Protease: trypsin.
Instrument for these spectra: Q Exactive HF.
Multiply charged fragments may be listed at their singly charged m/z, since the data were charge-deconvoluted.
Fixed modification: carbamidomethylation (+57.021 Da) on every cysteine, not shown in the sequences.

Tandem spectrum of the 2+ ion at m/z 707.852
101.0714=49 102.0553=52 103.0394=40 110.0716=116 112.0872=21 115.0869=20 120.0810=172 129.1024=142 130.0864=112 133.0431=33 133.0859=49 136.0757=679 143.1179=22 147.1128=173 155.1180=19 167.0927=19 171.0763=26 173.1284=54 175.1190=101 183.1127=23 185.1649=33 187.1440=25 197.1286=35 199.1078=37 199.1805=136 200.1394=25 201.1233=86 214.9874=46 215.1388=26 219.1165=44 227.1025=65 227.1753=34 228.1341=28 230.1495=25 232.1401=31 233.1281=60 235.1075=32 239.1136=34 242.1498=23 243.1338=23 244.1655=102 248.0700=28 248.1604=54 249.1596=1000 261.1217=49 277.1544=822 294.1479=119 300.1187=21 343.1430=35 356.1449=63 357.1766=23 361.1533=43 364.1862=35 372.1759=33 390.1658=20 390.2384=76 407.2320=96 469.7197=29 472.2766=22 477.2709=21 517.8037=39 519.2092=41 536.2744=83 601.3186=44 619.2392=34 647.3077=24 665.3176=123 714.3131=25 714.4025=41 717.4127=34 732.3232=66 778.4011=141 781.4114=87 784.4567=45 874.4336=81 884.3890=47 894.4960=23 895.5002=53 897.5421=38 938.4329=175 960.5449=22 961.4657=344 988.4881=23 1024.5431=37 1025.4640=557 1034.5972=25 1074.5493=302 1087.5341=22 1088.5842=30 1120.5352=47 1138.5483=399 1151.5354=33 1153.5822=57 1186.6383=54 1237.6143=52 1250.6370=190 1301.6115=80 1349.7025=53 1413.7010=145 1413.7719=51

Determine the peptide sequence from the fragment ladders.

Neutral precursor mass: 1413.689 Da, from m/z 707.852 at charge 2+.

Reading the y ions from the C-terminus, with water plus a proton (19.018) as the start:
y1 147.1128: +128.0950 = K
y2 294.1479: +147.0351 = M(+15.99)
y3 407.2320: +113.0841 = L/I
y4 536.2744: +129.0424 = E
y5 665.3176: +129.0432 = E
y6 778.4011: +113.0835 = L/I
y7 938.4329: +160.0318 = C(+57.02)
y8 1025.4640: +87.0311 = S
y9 1138.5483: +113.0843 = L/I
y10 1301.6115: +163.0632 = Y
Last y ion to MH+: 113.09 = L/I

From a start of one proton (1.007), the b ions read from the N-terminal end:
b2 277.1544: +276.1471 = tentatively L/I + Y, order unknown
b3 390.2384: +113.0840 = L/I
b4 477.2709: +87.0325 = S

Peptide matched to the spectrum: IYLSCLEELM[Oxidation]K, computed mass 1413.688 Da. Caveat: nothing in these steps tells L from I.

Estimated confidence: secure
Ion assignments: 249.1596 [a2], 277.1544 [b2], 136.0757 [imm. Y], 1025.4640 [y8], 1138.5483 [y9], 961.4657 [y8-CH4SO], 1074.5493 [y9-CH4SO], 938.4329 [y7], 147.1128 [y1], 129.1024 [y1-H2O], 778.4011 [y6], 665.3176 [y5], 294.1479 [y2], 130.0864 [y1-NH3], 407.2320 [y3], 201.1233 [internal LS], 536.2744 [y4], 874.4336 [y7-CH4SO], 1301.6115 [y10], 390.2384 [b3], 173.1284 [internal LS-CO], 102.0553 [imm. E], 1237.6143 [y10-CH4SO], 1120.5352 [y9-H2O], 601.3186 [y5-CH4SO], 361.1533 [internal LSC], 519.2092 [internal EELM[Oxidation]], 714.4025 [y6-CH4SO], 343.1430 [internal LSC-H2O], 364.1862 [internal YLS], 372.1759 [internal LEE], 133.0431 [imm. C(cam)], 469.7197 [y7++], 248.0700 [internal SC], 215.1388 [internal LE-CO], 230.1495 [y2-CH4SO], 647.3077 [y5-H2O], 243.1338 [internal LE], 183.1127 [internal LS-H2O], 472.2766 [y4-CH4SO], 477.2709 [b4]